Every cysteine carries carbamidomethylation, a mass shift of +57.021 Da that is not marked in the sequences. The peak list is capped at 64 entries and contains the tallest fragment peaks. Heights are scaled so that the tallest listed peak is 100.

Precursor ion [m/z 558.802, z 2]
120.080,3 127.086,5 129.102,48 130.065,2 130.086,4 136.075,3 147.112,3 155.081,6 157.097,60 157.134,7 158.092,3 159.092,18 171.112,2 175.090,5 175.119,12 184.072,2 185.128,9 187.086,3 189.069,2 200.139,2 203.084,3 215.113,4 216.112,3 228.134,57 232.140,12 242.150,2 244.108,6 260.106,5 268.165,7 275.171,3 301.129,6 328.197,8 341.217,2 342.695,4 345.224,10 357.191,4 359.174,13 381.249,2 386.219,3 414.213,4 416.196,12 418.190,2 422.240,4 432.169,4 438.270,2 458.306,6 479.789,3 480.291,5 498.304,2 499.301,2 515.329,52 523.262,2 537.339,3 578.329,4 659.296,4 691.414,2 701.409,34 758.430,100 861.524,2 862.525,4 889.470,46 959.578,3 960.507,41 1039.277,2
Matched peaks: y1 +R 175.119, y2 +G 232.140, y3 +L 345.224, y4 +L 458.306, y5 +G 515.329, y6 +W 701.409, y7 +G 758.430, y8 +M 889.470, y9 +A 960.507, b1 +(carb)-L 157.097, b2 +A 228.134, b3 +M 359.174, b4 +G 416.196, b6 +WG 659.296, y1-NH3 158.092, y2-NH3 215.113, y3-NH3 328.197, y5-NH3 498.304, y6-NH3^2 342.695, a1 129.102, a2 200.139, internal GL 171.112, internal AM-CO 175.090, internal MG 189.069, internal AM 203.084, internal GW-CO 216.112, internal GW 244.108, internal AMG 260.106, internal GWG 301.129, internal GLLG 341.217, internal WGL 357.191, internal GWGL 414.213, internal MGWG 432.169, imm. W 159.092
Peptide call: (carb)-LAMGWGLLGR 99%
Mods: carbamylation on the N-terminus
Molecular formula: C50H81N15O12S
Theoretical neutral mass: 1115.5910 Da
Share of listed intensity explained: 85%
Bonds covered: 9 of 9
From protein: Neutrophil elastase (ELANE, P08246)
Residues: 152-161
Organism: Homo sapiens
Residues whose order the peaks leave open: none

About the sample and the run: Sampled organism(s): Homo sapiens. Sample details: clinical group: histologically normal; time: adult; material: monocytes; extract: basic reversed-phase peptide fractionation; method: basic reversed-phase fractionation, LTQ Orbitrap Elite; fraction: 06. Spectra were acquired by HCD fragmentation.